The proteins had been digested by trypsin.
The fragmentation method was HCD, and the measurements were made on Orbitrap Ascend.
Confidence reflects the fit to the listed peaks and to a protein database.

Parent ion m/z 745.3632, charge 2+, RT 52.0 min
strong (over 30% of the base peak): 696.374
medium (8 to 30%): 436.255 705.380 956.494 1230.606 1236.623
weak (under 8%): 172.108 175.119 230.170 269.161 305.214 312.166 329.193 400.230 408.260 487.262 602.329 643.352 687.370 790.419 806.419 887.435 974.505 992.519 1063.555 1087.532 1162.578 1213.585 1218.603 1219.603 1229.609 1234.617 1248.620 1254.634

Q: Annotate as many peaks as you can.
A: {"y1 +R": 175.119, "y3 +PG": 329.193, "y4 +A": 400.230, "y5 +S": 487.262, "y7 +GV": 643.352, "y8 +F": 790.419, "b1 +[+304.2071]-M": 436.255, "y3-NH3": 312.166, "y10-H3PO4": 956.494, "b3-H3PO4": 602.329, "b5-H3PO4": 806.419, "b7-H3PO4": 992.519, "b8-H3PO4": 1063.555, "a1": 408.260, "precursor-H3PO4++": 696.374, "tag ion": 305.214}

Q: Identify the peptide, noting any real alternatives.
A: [+304.2071]-MPS[+79.9663]FGVSAPGR
Confidence: 0.99
Runners-up: -